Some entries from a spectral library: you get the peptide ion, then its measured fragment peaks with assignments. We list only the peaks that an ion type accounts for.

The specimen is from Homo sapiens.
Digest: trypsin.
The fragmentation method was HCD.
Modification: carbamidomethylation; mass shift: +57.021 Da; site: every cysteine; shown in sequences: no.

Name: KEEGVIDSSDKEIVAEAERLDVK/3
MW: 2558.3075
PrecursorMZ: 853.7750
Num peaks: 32
102.0551 7 immonium E
129.1021 100 y1-18
130.0861 17 y1-17
147.1124 24 y1
201.1228 5 internal ID-28
229.1174 5 internal ID
240.1334 29 b2-18
244.1280 6 internal DK
246.1805 29 y2
258.1439 16 b2
286.1394 6 internal EGV
316.1153 5 internal EEG
369.1765 12 b3-18
387.1848 10 b3
515.2806 9 a5
543.2773 13 b5
630.3928 6 y5
650.3040 7 b12-18^2
656.3599 11 b6
659.3104 13 b12^2
771.3863 13 b7
830.4719 21 y7
856.4219 8 b16-18^2
894.9686 5 y16^2
959.5115 18 y8
1009.0308 7 y18^2
1030.5511 47 y9
1060.4755 16 b10
1129.6171 36 y10
1157.5747 9 b21^2
1242.7034 14 y11
1371.7490 12 y12
ID confidence: 99%

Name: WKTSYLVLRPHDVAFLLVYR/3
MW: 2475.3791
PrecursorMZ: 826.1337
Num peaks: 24
120.0808 4 immonium F
136.0755 9 immonium Y
159.0917 20 immonium W
175.1197 3 y1
298.1554 100 b2-17
315.1819 48 b2
416.2291 15 b3
550.3333 3 y4
574.3453 5 b9^2
779.4134 5 b6
799.9643 4 y13^2
810.4865 5 y6
820.4609 3 p-17^3
849.4915 10 y14^2
878.4822 4 b7
881.5253 4 y7
906.0365 8 y15^2
980.5878 16 y8
1031.0898 11 y17^2
1031.5844 18 y17^2+i
1072.6021 4 y18-18^2
1081.6115 65 y18^2
1329.7267 5 y11
1330.7263 5 y11+i
ID confidence: 99%